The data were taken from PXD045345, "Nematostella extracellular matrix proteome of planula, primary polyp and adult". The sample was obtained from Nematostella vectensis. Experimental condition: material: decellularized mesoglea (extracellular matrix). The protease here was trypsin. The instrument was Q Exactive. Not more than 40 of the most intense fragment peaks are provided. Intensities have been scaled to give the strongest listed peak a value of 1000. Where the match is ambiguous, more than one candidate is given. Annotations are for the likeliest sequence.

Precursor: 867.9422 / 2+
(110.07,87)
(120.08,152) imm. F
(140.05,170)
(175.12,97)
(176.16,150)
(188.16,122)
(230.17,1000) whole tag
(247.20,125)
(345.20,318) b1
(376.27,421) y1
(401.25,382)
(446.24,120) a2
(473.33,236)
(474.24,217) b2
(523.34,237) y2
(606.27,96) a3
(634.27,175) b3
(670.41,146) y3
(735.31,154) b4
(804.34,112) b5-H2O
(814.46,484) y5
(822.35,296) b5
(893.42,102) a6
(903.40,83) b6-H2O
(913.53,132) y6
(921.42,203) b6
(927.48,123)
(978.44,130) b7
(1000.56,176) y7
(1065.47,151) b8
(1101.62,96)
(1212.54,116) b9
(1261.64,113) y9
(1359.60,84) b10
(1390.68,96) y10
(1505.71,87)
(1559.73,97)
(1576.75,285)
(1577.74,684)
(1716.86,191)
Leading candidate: [TMT6plex]-DEC[Carbamidomethyl]TSVGSFFK[TMT6plex] [99%]
Mods: a TMT 6/10/11-plex tag on the N-terminus, carbamidomethylation on C3 and a TMT 6/10/11-plex tag on K11
Elemental formula: C71[13C]8H121N15[15N]2O24S
Calculated monoisotopic mass: 1733.8700 Da
Share of listed intensity explained: 64%
Bond coverage: 10 of 10
Protein match: EGF-like domain-containing protein (NEMVEDRAFT_v1g213913, A7SKZ9)
Position in protein: 424-434
Neutral mass: 1733.870 Da